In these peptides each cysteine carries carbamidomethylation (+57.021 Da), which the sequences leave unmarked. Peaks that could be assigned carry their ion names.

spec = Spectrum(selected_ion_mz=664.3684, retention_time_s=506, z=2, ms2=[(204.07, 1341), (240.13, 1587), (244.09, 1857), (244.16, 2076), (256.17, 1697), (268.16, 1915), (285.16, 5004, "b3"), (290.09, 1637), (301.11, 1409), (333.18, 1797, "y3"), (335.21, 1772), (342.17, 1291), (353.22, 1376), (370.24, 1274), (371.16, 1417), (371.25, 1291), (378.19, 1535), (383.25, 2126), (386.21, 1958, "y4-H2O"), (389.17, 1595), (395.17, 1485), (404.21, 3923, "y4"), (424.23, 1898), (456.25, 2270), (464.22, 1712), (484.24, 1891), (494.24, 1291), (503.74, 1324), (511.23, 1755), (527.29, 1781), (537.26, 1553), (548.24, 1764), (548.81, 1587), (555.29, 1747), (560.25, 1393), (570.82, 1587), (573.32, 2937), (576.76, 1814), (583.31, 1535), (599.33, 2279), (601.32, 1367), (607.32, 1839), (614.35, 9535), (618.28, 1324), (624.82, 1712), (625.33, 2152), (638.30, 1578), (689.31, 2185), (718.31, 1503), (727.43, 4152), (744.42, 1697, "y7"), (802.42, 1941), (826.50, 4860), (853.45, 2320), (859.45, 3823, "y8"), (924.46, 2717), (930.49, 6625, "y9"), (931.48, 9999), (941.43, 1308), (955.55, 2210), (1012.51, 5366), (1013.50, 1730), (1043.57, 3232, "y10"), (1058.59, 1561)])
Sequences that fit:
#1 ANVIADNLIAEGK (0.99)
Formula: C57H98N16O20
Monoisotopic mass: 1326.7143 Da
Precursor mass error: +6.0 ppm
Intensity explained: 19%
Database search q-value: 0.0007
From protein: Endo-1,4-beta-xylanase Z (xynZ, P10478)
Stretches of unproven order: A1-V3, N7-I9, E11-K13

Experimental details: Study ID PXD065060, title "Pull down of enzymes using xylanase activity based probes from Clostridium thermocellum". Species of origin: Acetivibrio thermocellus DSM 2360. enzyme=trypsin. MS/MS acquired on timsTOF HT.